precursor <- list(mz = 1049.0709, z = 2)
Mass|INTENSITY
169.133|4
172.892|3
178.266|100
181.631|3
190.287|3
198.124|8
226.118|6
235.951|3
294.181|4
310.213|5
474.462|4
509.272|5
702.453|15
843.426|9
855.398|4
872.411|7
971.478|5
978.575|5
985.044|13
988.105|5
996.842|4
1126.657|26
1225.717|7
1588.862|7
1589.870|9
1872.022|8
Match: [Carbamidomethyl]-APPSVFSEVPQAQPVLVFK (about even)
Observed mass: 2096.127 Da
Interpreted peaks:
294.18	y2 +FK
702.45	y6
1126.66	y10
1225.72	y11 +V
1588.86	y14 +FSE
1872.02	y17 +PSV
985.04	y18^2 +P
226.12	b2 +[Carbamidomethyl]-AP
509.27	b5 +PSV
872.41	b8 +FSE
971.48	b9 +V
198.12	a2
310.21	PVL internal
1589.87	y14 isotope

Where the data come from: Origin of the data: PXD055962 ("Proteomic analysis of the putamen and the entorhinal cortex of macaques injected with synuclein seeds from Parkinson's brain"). The sample: organism: Papio (baboon). The protein sample was treated with trypsin for digestion. Mass spectrometer Orbitrap Fusion Lumos, fragmentation HCD.